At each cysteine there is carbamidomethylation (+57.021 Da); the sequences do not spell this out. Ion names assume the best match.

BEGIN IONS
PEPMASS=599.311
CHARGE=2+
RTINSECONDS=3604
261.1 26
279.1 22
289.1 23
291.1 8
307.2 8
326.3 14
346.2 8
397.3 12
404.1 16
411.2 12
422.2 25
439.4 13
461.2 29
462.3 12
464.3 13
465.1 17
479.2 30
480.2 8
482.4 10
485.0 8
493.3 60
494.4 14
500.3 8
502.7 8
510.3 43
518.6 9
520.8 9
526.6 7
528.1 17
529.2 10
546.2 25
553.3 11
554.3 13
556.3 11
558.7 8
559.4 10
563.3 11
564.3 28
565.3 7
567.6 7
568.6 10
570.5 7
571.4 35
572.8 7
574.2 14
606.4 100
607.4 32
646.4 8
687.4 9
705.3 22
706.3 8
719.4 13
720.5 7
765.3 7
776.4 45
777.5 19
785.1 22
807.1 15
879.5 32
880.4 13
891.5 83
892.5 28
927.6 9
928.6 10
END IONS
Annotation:
279.1	a2+
289.1	b2-H2O+
307.2	b2+
346.2	y3+
404.1	b3-H2O+
422.2	b3+
461.2	b4-H2O+
462.3	b4-H2O+ 13C
479.2	b4+
480.2	b4+ 13C
493.3	y4+
494.4	y4+ 13C
574.2	b5-H2O+
606.4	y5+
607.4	y5+ 13C
705.3	b6+
706.3	b6+ 13C
719.4	y6+
720.5	y6+ 13C
776.4	y7+
777.5	y7+ 13C
891.5	y8+
892.5	y8+ 13C
Assignment: [Acetyl]-TYDGIIFQAK (confidence 0.70); something else (confidence 0.30)
Neutral mass: 1196.607 Da

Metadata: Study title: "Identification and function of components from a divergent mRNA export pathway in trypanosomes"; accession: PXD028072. The origin of the sample is Trypanosoma cruzi Dm28c. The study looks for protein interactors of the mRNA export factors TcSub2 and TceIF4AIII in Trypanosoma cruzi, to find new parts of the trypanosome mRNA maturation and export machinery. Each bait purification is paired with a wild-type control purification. Sample conditions: strain: Dm28c; treatment: pull-down bait TcSub2. The proteins underwent trypsin digestion. Mass spectrometer: LTQ Orbitrap XL ETD. Fragment tolerance: 0.5 m/z.